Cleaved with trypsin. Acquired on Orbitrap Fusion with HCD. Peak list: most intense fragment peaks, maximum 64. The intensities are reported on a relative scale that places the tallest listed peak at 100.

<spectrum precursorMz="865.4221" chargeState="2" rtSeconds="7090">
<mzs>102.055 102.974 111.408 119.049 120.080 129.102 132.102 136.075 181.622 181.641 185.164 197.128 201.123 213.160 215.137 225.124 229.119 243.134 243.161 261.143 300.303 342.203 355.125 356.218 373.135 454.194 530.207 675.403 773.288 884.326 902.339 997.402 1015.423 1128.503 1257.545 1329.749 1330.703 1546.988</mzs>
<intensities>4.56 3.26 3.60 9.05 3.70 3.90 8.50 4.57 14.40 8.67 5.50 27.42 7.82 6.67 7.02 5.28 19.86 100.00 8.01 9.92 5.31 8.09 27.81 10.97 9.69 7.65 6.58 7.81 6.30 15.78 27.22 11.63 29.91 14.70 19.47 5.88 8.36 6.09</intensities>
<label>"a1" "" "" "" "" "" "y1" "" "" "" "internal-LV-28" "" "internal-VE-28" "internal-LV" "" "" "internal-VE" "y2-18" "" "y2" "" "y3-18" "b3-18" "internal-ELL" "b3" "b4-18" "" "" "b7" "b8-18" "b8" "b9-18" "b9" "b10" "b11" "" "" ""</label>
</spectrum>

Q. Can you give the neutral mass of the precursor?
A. 1728.830 Da, which is the difference m/z − 1.00728 multiplied by 2.

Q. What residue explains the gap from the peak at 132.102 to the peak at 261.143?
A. Here the gap is 129.041, a match for glutamate (E) with its residue mass of 129.043.

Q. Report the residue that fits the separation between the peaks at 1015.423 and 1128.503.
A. The residue mass of leucine or isoleucine (L/I) is 113.084, which matches the gap of 113.080.

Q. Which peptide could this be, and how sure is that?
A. EDQVDDAELLELVEL
Chance of being right: 99%
Lower-ranked matches: nothing close

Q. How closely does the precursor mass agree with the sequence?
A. Calc. m/z 865.4225, error -0.5 ppm.

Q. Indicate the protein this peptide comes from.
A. Elongation factor Tu, chloroplastic (TUFA, P17745), residues 205 to 219; it is shared, with other genes numbering 2.